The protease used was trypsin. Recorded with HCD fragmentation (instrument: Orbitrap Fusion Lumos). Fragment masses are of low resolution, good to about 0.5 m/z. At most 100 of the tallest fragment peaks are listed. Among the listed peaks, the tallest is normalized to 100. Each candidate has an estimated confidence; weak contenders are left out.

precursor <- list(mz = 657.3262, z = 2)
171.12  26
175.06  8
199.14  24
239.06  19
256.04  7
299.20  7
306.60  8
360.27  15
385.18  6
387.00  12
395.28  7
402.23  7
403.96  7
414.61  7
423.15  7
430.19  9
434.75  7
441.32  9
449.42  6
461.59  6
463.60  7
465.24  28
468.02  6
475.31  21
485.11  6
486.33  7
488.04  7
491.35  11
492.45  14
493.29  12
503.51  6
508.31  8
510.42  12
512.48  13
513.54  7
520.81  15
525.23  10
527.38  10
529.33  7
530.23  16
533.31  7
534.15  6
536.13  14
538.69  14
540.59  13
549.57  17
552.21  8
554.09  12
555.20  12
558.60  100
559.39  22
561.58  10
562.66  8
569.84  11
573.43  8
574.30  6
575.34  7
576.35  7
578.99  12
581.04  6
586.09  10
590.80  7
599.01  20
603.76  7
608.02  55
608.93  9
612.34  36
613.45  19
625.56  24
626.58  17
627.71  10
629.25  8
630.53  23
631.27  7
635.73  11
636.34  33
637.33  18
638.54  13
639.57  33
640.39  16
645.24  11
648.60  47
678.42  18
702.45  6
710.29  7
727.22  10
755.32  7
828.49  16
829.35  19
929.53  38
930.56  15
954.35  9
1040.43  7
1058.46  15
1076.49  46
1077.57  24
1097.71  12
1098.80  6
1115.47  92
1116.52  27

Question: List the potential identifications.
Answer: VVGETTDHDGKR, probability 0.99

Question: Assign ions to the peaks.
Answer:
175.06 y1
360.27 y3
475.31 y4
612.34 y5
727.22 y6
828.49 y7
929.53 y8
465.24 y8^2
1058.46 y9
1115.47 y10
558.60 y10^2
608.02 y11^2
199.14 b2
256.04 b3
385.18 b4
486.33 b5
702.45 b7
954.35 b9
710.29 y6-17
1040.43 y9-18
171.12 a2
648.60 p-18^2
930.56 y8 M+1
1116.52 y10 M+1

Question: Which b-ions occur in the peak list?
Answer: b2, b3, b4, b5, b7 and b9.

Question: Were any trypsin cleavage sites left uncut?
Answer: Missed cleavages: 1; C-terminal to K11.

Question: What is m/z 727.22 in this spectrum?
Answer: The peak at m/z 727.22 is the ion y6, which here means the last 6 residues (DHDGKR), charge 1+.

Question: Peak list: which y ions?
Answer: y1, y3, y4, y5, y6, y7, y8, y9, y10 and y11.